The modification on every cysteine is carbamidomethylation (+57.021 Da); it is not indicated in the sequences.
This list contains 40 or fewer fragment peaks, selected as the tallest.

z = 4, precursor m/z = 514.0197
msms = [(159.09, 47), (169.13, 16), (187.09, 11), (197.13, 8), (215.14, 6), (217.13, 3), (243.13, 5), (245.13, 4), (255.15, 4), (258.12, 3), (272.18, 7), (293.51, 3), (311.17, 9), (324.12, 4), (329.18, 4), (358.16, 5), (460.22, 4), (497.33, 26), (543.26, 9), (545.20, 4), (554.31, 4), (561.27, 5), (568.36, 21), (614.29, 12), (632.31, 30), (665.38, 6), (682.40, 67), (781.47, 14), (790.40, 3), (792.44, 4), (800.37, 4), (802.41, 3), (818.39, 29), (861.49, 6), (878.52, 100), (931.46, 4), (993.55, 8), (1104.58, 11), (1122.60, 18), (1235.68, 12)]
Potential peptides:
1) KAEMTAWLEDPVNAPRPK: near certain
Calculated mass: 2052.0462 Da; Precursor error: +1.7 ppm; Share of listed intensity explained: 86%; Source protein: Amine oxidase (SMACR_00731, A0A8S9A3S4); Location: 46-63; Species: Sordaria macrospora; Precursor neutral mass: 2052.050 Da; Order not fixed by the main ion series: K1-E3, A14-K18
Identified fragments:
159.09 → imm. W
169.13 → internal PV-CO
197.13 → internal PV
215.14 → internal LE-CO
243.13 → internal LE
258.12 → internal AW
293.51 → y8+++
311.17 → b3-H2O
329.18 → b3
358.16 → internal LED
460.22 → b4
543.26 → b5-H2O
561.27 → b5
568.36 → y5
614.29 → b6-H2O
632.31 → b6
665.38 → y6-NH3
682.40 → y6
781.47 → y7
790.40 → a7
800.37 → b7-H2O
818.39 → b7
861.49 → y8-NH3
878.52 → y8
993.55 → y9
1104.58 → y10-H2O
1122.60 → y10
1235.68 → y11

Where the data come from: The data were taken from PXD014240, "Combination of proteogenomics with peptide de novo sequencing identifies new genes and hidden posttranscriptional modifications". The sample comes from Sordaria macrospora. Conditions of this sample: strain: R19027 (wild type); genotype: wild type; genome: PRJNA391581; material: mycelium; time: 7 days; medium: BMM liquid medium; method: trypsin digestion, pH 8. Cleaved with trypsin.